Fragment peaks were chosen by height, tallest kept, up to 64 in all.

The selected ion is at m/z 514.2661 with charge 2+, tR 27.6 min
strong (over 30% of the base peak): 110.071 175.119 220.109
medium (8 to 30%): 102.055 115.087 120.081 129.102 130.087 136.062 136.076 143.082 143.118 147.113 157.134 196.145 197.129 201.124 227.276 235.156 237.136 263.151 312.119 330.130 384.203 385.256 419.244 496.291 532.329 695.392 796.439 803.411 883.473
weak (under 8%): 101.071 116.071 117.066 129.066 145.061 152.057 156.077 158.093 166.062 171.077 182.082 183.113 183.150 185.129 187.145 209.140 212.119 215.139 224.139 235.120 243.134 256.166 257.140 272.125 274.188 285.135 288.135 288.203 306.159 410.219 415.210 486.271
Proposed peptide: GSSTYLLMR [99%]
Modifications: none
Molecular formula: C44H74N12O14S
Precursor mass error: +0.8 ppm
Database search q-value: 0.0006
Order not fixed by the main ion series: G1-S2
Labelled peaks: {"117.07": "a2", "136.08": "immonium Y", "145.06": "b2", "158.09": "y1-NH3", "175.12": "y1", "306.16": "y2", "419.24": "y3", "532.33": "y4", "695.39": "y5", "796.44": "y6", "883.47": "y7"}

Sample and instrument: The protease used was trypsin. Fragmentation | HCD.